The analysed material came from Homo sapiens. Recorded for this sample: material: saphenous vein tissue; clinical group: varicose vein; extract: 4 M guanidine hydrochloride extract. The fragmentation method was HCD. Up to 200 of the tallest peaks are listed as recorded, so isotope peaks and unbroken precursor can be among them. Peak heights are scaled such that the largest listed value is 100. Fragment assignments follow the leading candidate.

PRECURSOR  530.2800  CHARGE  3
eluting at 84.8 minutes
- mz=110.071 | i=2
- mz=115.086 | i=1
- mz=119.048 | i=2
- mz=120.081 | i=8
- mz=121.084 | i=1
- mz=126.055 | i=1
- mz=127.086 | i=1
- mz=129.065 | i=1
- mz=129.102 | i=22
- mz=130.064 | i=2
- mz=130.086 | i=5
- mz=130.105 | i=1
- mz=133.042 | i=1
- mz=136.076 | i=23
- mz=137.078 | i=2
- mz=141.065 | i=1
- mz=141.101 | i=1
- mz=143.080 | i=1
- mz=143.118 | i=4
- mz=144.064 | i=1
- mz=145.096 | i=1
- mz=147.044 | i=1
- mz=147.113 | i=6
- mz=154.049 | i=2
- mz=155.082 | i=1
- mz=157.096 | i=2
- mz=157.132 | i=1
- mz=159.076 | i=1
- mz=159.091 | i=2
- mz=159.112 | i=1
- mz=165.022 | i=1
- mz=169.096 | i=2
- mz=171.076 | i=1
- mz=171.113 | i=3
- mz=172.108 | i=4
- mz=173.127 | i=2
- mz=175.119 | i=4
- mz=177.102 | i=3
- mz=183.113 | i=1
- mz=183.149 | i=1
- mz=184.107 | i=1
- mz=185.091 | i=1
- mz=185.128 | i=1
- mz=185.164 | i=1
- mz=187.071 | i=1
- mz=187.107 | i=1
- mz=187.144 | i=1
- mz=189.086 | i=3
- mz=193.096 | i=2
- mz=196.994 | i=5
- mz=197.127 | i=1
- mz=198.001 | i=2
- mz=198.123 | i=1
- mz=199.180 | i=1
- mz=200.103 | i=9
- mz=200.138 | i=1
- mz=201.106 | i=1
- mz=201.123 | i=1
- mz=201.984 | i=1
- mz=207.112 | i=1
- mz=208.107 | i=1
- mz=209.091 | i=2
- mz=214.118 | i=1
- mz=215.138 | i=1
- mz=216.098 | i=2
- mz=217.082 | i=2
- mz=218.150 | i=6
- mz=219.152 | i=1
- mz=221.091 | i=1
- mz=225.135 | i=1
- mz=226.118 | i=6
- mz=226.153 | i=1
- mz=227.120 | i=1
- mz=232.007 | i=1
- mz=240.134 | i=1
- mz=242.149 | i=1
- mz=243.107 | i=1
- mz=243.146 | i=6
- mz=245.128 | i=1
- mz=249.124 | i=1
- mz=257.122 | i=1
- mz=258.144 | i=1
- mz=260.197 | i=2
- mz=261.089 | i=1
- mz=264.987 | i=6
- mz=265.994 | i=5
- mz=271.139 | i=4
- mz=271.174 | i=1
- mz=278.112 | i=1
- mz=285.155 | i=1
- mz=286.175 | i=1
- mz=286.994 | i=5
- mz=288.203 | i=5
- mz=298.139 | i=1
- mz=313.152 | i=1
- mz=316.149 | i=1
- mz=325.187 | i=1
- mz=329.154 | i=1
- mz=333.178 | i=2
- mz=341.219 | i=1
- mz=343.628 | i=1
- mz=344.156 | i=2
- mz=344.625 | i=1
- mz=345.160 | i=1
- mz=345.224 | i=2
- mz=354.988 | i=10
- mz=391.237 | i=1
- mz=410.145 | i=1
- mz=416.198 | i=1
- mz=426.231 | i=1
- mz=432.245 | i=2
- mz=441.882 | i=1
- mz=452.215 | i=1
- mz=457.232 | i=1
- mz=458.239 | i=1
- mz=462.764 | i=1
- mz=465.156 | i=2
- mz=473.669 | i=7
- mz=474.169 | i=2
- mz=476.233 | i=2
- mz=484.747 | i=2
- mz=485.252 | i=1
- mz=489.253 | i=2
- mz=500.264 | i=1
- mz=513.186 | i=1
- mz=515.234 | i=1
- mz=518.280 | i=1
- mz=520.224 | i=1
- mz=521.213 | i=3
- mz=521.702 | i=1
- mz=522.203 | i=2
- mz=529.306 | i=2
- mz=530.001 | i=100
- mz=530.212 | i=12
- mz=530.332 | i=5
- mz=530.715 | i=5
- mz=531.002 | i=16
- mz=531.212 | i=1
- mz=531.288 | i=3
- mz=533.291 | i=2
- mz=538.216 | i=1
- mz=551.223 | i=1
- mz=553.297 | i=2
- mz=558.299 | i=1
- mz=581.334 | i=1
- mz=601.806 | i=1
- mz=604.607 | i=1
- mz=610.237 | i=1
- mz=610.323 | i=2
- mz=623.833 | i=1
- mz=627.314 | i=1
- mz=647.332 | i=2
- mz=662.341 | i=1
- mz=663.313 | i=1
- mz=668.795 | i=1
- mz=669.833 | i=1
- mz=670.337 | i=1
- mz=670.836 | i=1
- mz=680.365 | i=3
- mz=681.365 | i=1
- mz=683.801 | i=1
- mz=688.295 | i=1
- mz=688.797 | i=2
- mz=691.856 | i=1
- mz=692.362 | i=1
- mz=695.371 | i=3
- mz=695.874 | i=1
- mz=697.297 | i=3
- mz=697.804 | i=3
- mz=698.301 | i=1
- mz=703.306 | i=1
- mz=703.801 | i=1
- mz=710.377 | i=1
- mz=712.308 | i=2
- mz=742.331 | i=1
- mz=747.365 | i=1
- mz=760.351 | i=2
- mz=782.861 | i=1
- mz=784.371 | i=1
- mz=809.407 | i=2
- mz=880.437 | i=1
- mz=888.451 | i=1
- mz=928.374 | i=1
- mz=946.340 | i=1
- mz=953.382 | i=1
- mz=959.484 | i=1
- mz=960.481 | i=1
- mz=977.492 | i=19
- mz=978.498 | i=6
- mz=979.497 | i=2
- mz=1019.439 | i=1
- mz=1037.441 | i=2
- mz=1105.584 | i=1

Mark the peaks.
147.113 y1 +K, 218.150 y2 +A, 333.178 y3 +D, 432.245 y4 +V, 533.291 y5 +T, 680.365 y6 +F, 809.407 y7 +E, 880.437 y8 +A, 977.492 y9 +P, 489.253 y9++, 1105.584 y10 +K, 553.297 y10++, 610.323 y11++ +N, 695.371 y13++ +AV, 200.103 b2 +[+43.0058]-GV, 271.139 b3 +A, 129.102 y1-H2O, 130.086 y1-NH3, 200.138 y2-H2O, 201.123 y2-NH3, 316.149 y3-NH3, 258.144 y5-H2O++, 662.341 y6-H2O, 959.484 y9-H2O, 601.806 y11-NH3++, 172.108 a2, 243.146 a3, 285.155 internal AVN, 298.139 internal PAE, 426.231 internal KPAE, 120.081 imm F, 121.084 imm F isotope, 130.105 y1-H2O isotope, 201.106 b2 isotope, 219.152 y2 isotope, 681.365 y6 isotope, 695.874 y13++ isotope, 960.481 y9-H2O isotope, 978.498 y9 isotope, 979.497 y9 2nd isotope

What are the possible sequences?
[+43.0058]-GVAVNKPAEFTVDAK
Assignment confidence: 99%

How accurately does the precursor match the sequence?
The calculated m/z equals 530.2825; accordingly, the error equals -4.7 ppm.